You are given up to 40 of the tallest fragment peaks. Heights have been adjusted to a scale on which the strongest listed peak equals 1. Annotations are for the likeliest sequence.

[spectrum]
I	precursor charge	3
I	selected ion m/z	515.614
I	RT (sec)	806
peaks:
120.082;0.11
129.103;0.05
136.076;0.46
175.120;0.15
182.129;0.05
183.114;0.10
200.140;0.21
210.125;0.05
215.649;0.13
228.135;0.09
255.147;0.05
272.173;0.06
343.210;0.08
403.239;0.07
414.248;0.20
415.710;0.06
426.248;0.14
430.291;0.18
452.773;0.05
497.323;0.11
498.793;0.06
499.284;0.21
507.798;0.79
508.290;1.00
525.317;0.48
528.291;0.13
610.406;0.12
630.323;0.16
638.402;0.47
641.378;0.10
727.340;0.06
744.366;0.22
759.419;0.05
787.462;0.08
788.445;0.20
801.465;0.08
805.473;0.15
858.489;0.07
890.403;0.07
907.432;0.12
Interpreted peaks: b5-NH3+ 508.290, b5+ 525.317, b6+ 638.402, immonium Y 136.076, y7+ 744.366, y4+ 414.248, y6+ 630.323, y1+ 175.120, b4+ 426.248, y8+ 907.432, a6+ 610.406, a5+ 497.323, y3+ 343.210, b7+ 801.465, y8-NH3+ 890.403, y2+ 272.173, y7-NH3+ 727.340, y2-NH3+ 255.147
Call: RTPAVLYNDTAAPR
Estimated probability: 0.99
PTMs: none
Formula: C67H109N21O21
Intensity explained: 58%
Cleavages seen: 9 of 13
Protein match: Formylmethanofuran dehydrogenase subunit E (DEACI_1919, A0A8S0Y2V8)
Residues: 142-155
Organism: Acididesulfobacillus acetoxydans

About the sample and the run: Origin (species): Acididesulfobacillus acetoxydans. The sample: strain: DSM 29876; material: cells; medium: anoxic basal medium with glycerol and yeast extract; time: mid-exponential phase; treatment: nitrate as electron acceptor (20 mM nitrate). Digestion was done with trypsin. Peptides were fragmented with HCD and the spectra were recorded on Orbitrap Exploris 480.